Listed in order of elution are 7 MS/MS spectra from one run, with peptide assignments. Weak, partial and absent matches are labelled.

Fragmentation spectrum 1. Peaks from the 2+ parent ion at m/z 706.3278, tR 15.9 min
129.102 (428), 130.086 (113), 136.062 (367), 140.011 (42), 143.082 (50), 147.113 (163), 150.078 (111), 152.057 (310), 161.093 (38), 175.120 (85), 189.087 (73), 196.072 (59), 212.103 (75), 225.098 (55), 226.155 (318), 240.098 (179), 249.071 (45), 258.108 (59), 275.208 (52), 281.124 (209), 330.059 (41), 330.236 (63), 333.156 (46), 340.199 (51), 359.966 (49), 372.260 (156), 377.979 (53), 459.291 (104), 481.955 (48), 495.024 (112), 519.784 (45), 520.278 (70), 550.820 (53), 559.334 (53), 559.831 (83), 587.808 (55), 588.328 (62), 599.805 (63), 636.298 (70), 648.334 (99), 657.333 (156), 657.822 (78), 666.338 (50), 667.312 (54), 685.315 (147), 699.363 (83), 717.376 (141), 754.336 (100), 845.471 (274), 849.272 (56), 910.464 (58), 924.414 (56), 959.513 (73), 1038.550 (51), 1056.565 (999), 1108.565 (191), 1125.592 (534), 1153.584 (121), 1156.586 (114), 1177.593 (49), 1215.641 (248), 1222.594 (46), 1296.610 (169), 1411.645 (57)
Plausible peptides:
#1 TSS[Phospho]PNKEESPKK: 95%
Labelled peaks: 147.113 is y(1), 275.208 is y(2), 372.260 is y(3), 459.291 is y(4), 588.328 is y(5), 717.376 is y(6), 845.471 is y(7), 959.513 is y(8), 1056.565 is y(9), 189.087 is b(2), 129.102 is y(1)-H2O, 130.086 is y(1)-NH3, 699.363 is y(6)-H2O, 1038.550 is y(9)-H2O, 519.784 is y(9)-H2O²⁺, 520.278 is y(9)-NH3²⁺, 1125.592 is y(10)-H3PO4, 258.108 is b(3)-H3PO4, 161.093 is a(2), 657.333 is precursor-H3PO4²⁺, 1411.645 is precursor, 212.103 is int PN, 226.155 is int PK, 340.199 is int PNK, 685.315 is int PNKEES

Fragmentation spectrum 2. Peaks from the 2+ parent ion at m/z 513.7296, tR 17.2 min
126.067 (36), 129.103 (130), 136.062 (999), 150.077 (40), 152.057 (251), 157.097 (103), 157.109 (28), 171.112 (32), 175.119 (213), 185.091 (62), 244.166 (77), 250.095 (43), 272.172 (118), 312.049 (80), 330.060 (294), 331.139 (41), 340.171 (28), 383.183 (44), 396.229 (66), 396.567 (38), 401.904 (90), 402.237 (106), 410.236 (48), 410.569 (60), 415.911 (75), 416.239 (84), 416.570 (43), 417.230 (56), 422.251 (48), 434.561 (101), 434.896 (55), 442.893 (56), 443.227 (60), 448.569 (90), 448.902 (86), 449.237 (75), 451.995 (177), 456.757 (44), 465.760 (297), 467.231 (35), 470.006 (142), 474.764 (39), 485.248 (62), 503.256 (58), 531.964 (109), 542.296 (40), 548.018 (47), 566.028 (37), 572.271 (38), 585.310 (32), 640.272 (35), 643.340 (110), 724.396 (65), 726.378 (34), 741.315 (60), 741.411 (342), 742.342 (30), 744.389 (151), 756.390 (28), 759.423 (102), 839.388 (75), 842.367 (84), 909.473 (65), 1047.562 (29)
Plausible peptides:
#1 SPTTTQS[Phospho]PK: 85%
#2 SPTTT[Phospho]QSPK: 5%
The doubt is over which residue is modified.
Labelled peaks for the first candidate: 244.166 is y(2), 640.272 is y(5), 741.315 is y(6), 842.367 is y(7), 185.091 is b(2), 129.103 is y(1)-H2O, 542.296 is y(5)-H3PO4, 643.340 is y(6)-H3PO4, 744.389 is y(7)-H3PO4, 157.097 is a(2)

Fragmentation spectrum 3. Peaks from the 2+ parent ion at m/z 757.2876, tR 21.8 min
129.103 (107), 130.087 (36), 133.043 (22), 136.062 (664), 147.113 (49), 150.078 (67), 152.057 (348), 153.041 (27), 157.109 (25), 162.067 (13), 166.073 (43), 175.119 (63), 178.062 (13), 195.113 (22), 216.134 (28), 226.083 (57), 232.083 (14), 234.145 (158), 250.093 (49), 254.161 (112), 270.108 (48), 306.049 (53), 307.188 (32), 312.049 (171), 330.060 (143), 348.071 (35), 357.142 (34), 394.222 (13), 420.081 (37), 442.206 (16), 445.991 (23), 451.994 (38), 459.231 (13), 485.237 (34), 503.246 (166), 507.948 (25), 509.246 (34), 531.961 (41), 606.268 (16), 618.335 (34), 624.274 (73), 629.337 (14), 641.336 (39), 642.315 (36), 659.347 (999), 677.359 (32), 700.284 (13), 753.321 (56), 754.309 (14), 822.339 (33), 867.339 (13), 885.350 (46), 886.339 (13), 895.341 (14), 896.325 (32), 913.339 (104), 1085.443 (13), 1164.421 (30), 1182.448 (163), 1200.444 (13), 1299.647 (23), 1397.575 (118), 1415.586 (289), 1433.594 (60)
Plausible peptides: unidentified

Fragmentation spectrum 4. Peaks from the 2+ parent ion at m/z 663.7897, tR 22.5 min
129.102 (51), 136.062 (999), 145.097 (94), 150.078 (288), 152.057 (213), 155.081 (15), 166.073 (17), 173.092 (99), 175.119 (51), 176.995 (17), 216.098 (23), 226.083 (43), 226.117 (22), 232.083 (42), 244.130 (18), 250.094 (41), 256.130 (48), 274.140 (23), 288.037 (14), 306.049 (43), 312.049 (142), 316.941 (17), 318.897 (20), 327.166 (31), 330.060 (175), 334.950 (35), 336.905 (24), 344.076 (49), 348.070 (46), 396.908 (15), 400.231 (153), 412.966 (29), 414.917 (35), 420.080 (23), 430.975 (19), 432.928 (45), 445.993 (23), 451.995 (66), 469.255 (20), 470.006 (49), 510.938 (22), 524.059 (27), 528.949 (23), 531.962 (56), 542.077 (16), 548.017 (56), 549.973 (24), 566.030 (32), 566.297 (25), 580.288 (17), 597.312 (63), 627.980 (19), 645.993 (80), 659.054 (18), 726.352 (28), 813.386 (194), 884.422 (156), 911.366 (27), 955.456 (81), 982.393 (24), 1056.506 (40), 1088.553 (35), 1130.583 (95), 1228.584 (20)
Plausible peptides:
#1 TATAASEQS[Phospho]PGAR: 99%
Labelled peaks: 175.119 is y(1), 400.231 is y(4), 911.366 is y(8), 982.393 is y(9), 173.092 is b(2), 274.140 is b(3), 469.255 is y(5)-H3PO4, 597.312 is y(6)-H3PO4, 726.352 is y(7)-H3PO4, 813.386 is y(8)-H3PO4, 884.422 is y(9)-H3PO4, 955.456 is y(10)-H3PO4, 1056.506 is y(11)-H3PO4, 155.081 is b(2)-H2O, 256.130 is b(3)-H2O, 327.166 is b(4)-H2O, 145.097 is a(2), 226.117 is int PGA, 244.130 is int ATA

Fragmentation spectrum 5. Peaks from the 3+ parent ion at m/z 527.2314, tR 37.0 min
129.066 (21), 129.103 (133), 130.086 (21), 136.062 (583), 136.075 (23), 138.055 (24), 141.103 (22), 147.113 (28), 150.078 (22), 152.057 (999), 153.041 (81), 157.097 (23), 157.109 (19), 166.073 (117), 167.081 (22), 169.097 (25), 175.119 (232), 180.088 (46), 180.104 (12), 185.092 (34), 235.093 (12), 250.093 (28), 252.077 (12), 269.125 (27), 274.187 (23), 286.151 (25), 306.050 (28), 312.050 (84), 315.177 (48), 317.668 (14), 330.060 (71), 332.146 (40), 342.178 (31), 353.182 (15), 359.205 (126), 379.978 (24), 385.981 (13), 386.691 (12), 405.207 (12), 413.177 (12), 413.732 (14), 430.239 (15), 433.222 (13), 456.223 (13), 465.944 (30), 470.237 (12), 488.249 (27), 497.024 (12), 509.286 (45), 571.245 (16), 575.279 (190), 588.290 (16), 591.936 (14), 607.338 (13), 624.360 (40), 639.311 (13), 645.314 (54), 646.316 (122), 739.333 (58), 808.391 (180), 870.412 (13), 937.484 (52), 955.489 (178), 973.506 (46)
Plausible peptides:
#1 SSTHASVS[Phospho]PASEPSR: 95%
Labelled peaks: 175.119 is y(1), 359.205 is y(3), 180.104 is y(3)²⁺, 488.249 is y(4), 575.279 is y(5), 646.316 is y(6), 413.177 is b(4), 571.245 is b(6), 157.109 is y(1)-H2O, 342.178 is y(3)-NH3, 470.237 is y(4)-H2O, 739.333 is b(8)-H3PO4

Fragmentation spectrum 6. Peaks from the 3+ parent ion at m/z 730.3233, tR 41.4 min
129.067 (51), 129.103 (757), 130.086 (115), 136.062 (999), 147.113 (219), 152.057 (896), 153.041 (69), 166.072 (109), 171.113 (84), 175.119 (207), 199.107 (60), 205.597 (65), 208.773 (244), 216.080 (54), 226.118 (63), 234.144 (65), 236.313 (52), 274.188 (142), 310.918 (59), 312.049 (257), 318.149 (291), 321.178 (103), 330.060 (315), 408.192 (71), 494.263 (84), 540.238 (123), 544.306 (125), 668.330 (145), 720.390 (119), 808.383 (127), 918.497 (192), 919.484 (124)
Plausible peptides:
#1 KNC[Carbamidomethyl]HKS[Phospho]APTS[Phospho]PTATNISSK: 70%
#2 KNC[Carbamidomethyl]HKSAPT[Phospho]S[Phospho]PTATNISSK: 20%
#3 KNC[Carbamidomethyl]HKS[Phospho]APT[Phospho]SPTATNISSK: 5%
The doubt is over which residue is modified.
Labelled peaks for the first candidate: 147.113 is y(1), 234.144 is y(2), 321.178 is y(3), 720.390 is y(7), 918.497 is y(9), 540.238 is b(4), 668.330 is b(5), 129.103 is y(1)-H2O, 130.086 is y(1)-NH3, 494.263 is y(10)-H3PO4²⁺, 226.118 is b(2)-NH3, 808.383 is b(7)-H3PO4

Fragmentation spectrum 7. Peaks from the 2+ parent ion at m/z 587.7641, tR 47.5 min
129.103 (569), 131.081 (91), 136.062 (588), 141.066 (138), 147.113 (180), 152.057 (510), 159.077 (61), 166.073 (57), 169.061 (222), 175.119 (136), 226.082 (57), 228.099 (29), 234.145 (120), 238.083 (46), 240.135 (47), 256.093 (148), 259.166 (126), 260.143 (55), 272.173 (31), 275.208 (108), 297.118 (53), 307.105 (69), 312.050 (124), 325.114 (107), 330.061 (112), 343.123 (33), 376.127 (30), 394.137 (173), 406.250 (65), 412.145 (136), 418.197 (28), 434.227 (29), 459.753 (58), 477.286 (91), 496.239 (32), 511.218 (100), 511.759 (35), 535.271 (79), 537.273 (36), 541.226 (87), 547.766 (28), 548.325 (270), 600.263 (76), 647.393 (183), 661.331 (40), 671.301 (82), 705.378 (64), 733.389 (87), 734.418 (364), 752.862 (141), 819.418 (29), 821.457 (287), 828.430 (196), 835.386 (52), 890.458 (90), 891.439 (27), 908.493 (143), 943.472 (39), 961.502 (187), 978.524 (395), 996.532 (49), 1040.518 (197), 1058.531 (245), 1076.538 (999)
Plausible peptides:
#1 [Acetyl]-S[Phospho]GSSSVAAMKK: 98%
Labelled peaks: 147.113 is y(1), 275.208 is y(2), 406.250 is y(3), 477.286 is y(4), 548.325 is y(5), 647.393 is y(6), 734.418 is y(7), 821.457 is y(8), 908.493 is y(9), 129.103 is y(1)-H2O, 169.061 is b(2)-H3PO4, 256.093 is b(3)-H3PO4, 343.123 is b(4)-H3PO4, 600.263 is b(7)-H3PO4, 671.301 is b(8)-H3PO4

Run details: Species of origin: Mus musculus. The sample was digested using trypsin. The peptides were measured on Q Exactive HF.